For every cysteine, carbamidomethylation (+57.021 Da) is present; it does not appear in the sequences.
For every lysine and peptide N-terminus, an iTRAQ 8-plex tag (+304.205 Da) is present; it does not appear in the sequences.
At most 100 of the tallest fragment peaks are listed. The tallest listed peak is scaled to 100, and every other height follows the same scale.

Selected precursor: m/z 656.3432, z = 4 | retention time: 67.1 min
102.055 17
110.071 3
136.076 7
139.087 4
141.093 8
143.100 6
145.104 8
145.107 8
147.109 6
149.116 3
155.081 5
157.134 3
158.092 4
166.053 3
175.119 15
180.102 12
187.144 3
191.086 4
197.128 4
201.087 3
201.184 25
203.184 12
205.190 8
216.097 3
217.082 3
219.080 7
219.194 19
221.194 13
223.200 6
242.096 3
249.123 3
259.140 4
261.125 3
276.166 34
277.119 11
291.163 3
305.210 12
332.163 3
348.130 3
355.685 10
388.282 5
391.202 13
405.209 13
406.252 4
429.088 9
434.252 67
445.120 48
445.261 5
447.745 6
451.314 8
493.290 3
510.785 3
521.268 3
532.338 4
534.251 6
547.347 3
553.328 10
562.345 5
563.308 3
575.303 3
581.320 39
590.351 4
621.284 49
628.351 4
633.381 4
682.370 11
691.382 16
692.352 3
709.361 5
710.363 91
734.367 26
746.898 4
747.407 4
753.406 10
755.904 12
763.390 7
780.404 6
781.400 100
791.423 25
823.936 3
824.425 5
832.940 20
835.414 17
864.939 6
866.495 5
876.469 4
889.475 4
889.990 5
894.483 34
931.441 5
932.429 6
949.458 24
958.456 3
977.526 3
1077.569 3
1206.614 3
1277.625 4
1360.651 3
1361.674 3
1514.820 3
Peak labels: 175.119 y1 +R, 276.166 y2 +T, 405.209 y3 +E, 534.251 y4 +E, 621.284 y5 +S, 734.367 y6 +L, 835.414 y7 +T, 949.458 y8 +N, 691.382 y9 2+ +K, 755.904 y10 2+ +E, 791.423 y11 2+ +A, 864.939 y12 2+ +M(+15.99), 434.252 b1 +E, 581.320 b2 +F, 710.363 b3 +E, 781.400 b4 +A, 894.483 b5 +L, 158.092 y1-NH3, 259.140 y2-NH3, 931.441 y8-H2O, 932.429 y8-NH3, 746.898 y10-H2O 2+, 832.940 y12-CH4SO 2+, 563.308 b2-H2O, 692.352 b3-H2O, 763.390 b4-H2O, 876.469 b5-H2O, 977.526 b6-CH4SO, 553.328 a2, 682.370 a3, 753.406 a4, 866.495 a5, 191.086 M(+15.99)A-CO internal, 201.087 EA internal, 216.097 NT internal, 217.082 SE internal, 219.080 M(+15.99)A internal, 249.123 FE-CO internal, 261.125 LM(+15.99) internal, 277.119 FE internal, 332.163 ALM(+15.99) internal, 547.347 KN internal, 562.345 EK internal, 633.381 AEK internal, 102.055 immonium E, 305.210 whole tag, 747.407 y10-H2O 2+ 13C
Candidate: EFEALM(+15.99)AEKNTLSEETR (0.99)
Modified residues: oxidation on M6 | Precursor error: -1.2 ppm | Bonds covered: 16 of 16 | Protein: Golgin B1 (Golgb1, G3V6A8) | Location: 1718-1734 | Residues the ladder does not order: none

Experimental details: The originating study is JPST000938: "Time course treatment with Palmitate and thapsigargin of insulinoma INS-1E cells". Organism: Rattus rattus. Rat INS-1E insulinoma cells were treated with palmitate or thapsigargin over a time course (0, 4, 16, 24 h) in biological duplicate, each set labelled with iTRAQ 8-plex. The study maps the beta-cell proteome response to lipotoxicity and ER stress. The sample: material: INS-1E insulinoma cells; strain: INS-1E. Proteins were subjected to digestion with trypsin. Spectra from LTQ Orbitrap Velos, fragmentation method HCD.